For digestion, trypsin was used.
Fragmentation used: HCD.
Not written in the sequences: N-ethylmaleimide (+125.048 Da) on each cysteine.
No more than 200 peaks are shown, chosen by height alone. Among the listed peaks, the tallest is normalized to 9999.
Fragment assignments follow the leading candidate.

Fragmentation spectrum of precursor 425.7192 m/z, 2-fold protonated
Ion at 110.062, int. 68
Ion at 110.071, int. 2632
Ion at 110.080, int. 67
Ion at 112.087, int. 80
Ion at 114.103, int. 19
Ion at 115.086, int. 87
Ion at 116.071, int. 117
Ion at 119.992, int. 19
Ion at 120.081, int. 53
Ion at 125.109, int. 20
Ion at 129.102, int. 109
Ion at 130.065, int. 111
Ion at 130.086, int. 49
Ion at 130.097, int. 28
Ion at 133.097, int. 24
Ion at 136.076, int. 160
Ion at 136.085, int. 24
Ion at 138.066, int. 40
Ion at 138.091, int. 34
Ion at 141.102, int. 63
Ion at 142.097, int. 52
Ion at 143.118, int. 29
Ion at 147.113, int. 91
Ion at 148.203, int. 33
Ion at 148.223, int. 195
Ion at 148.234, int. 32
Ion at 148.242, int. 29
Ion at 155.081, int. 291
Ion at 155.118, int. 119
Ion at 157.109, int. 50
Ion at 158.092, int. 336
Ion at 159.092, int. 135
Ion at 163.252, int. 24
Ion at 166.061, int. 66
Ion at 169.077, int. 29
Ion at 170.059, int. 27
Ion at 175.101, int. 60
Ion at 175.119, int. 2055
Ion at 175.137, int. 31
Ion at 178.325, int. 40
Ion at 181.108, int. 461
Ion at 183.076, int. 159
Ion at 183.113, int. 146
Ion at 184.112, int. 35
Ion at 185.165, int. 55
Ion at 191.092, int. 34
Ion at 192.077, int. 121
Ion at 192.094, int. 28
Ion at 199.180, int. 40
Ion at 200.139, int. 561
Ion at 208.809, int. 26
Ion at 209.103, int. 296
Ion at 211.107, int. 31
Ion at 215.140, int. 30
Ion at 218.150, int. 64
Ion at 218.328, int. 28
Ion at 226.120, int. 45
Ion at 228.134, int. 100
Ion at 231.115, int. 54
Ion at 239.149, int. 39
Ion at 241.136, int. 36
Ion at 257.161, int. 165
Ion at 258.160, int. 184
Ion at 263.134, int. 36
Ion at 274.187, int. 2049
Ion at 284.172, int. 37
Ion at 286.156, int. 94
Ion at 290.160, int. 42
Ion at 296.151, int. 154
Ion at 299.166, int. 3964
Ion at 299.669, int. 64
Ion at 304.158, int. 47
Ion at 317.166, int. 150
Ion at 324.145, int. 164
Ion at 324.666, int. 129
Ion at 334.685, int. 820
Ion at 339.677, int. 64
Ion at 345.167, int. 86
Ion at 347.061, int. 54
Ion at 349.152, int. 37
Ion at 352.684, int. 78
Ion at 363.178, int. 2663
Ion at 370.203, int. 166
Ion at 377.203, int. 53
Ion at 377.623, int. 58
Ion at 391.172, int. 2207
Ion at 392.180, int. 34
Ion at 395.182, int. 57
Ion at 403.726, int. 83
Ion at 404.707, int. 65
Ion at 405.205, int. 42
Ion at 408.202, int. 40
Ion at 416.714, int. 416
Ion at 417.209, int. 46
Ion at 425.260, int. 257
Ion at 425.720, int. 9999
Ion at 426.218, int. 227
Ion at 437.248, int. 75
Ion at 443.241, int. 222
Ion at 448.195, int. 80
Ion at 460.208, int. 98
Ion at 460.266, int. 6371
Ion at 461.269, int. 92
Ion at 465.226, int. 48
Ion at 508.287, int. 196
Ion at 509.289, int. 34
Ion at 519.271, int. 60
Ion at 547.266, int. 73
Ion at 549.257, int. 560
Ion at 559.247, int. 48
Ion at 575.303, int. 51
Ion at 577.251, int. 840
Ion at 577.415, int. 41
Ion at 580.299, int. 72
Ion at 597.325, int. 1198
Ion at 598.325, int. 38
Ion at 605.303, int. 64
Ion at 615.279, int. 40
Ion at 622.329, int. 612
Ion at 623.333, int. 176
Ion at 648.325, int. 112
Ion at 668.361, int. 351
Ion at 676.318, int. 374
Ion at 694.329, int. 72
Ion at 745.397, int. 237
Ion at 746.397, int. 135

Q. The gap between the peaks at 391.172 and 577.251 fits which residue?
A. The residue matching the gap of 186.079 is tryptophan (W), residue mass 186.079.

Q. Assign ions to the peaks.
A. 110.071 -> imm H, 112.087 -> imm R-NH3, 155.081 -> a2, 157.109 -> y1-H2O, 158.092 -> y1-NH3, 159.092 -> imm W, 175.119 -> y1, 181.108 -> internal-AH-CO, 183.076 -> b2, 209.103 -> internal-AH, 226.120 -> a3, 257.161 -> y2-NH3, 258.160 -> internal-WV-CO, 274.187 -> y2, 286.156 -> internal-WV, 296.151 -> internal-HW-CO, 299.166 -> y4^2, 299.669 -> y4^2 iso1, 324.145 -> internal-HW, 334.685 -> y5^2, 363.178 -> a4, 370.203 -> y6^2, 391.172 -> b4, 392.180 -> b4 iso1, 395.182 -> internal-AHW, 416.714 -> parent-H2O^2, 417.209 -> parent-NH3^2, 425.720 -> parent^2, 426.218 -> parent^2 iso1, 443.241 -> y3-NH3, 460.266 -> y3, 461.269 -> y3 iso1, 549.257 -> a5, 559.247 -> b5-H2O, 577.251 -> b5, 580.299 -> y4-NH3, 597.325 -> y4, 598.325 -> y4 iso1, 648.325 -> a6, 668.361 -> y5, 676.318 -> b6

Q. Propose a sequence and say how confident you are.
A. [Gln->pyro-Glu]-QAAHWVR (secure)

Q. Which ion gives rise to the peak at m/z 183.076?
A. m/z 183.076: b2, the first 2 residues (QA), charge 1+.